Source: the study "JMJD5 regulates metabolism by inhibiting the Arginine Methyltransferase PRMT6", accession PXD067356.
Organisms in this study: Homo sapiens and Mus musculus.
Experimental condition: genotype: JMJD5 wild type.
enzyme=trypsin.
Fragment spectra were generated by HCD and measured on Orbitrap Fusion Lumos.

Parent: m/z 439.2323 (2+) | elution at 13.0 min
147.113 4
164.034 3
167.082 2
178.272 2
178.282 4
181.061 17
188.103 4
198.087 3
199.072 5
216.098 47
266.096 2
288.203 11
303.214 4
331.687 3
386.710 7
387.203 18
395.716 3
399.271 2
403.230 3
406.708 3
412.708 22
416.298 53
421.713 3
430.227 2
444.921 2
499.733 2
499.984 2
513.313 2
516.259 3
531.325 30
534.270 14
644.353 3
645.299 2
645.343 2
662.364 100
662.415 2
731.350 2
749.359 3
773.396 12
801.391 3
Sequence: SQMDLRK (confidence 99%)
Modified residues: none
Formula: C35H64N12O12S
Backbone bonds with an ion: 6 of 6
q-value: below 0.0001
Protein's organism: Homo sapiens
Observed mass: 876.450 Da
Fragment annotation: 147.113 y1 | 188.103 a2 | 198.087 b2-18 | 199.072 b2-17 | 216.098 b2 | 303.214 y2 | 331.687 y5^2 | 386.710 y6-18^2 | 387.203 y6-17^2 | 395.716 y6^2 | 399.271 y3-17 | 416.298 y3 | 430.227 parent-18^2 | 513.313 y4-18 | 516.259 internal MDLR | 531.325 y4 | 644.353 y5-18 | 645.343 y5-17 | 662.364 y5 | 731.350 b6 | 773.396 y6-17